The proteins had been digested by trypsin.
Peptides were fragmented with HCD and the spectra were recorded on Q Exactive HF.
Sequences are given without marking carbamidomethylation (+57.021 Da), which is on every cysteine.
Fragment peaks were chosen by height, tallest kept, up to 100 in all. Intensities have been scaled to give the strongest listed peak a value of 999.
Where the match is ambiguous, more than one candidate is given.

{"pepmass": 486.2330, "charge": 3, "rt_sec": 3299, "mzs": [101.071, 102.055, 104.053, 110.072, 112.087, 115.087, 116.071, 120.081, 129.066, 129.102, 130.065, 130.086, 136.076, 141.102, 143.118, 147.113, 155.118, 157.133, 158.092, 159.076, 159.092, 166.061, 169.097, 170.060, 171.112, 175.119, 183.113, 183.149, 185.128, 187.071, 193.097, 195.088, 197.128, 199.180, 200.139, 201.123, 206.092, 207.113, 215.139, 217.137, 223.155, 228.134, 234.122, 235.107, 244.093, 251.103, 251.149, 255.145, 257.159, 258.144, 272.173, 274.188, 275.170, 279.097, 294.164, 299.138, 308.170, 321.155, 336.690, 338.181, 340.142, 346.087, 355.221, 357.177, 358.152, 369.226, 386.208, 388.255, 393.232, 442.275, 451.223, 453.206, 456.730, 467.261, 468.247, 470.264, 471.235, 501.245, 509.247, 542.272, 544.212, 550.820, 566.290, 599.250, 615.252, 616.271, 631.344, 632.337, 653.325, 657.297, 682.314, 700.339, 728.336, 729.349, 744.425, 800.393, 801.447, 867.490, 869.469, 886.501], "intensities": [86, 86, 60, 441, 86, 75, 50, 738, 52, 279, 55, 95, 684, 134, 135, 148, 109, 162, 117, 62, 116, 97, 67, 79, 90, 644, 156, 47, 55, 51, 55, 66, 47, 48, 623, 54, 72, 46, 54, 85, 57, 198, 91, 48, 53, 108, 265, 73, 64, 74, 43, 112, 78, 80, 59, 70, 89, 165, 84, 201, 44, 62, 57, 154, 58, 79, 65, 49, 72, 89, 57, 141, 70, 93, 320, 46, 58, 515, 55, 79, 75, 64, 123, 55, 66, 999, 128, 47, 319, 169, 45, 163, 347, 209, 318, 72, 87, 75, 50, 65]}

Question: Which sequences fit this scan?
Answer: IHGYADAIDYYR, probability 0.99

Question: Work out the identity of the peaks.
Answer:
Imm-H: 110.072
Imm-R-NH3: 112.087
Imm-Y: 136.076
y(1)-NH3: 158.092
y(1): 175.119
a(2): 223.155
b(2): 251.149
b(3): 308.170
y(2)-NH3: 321.155
y(2): 338.181
int(HGY): 358.152
b(4): 471.235
y(3): 501.245
b(5): 542.272
y(4)-NH3: 599.250
y(4): 616.271
b(6): 657.297
a(7): 700.339
b(7): 728.336
y(5): 729.349
y(6): 800.393

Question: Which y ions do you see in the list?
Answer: y1, y2, y3, y4, y5 and y6.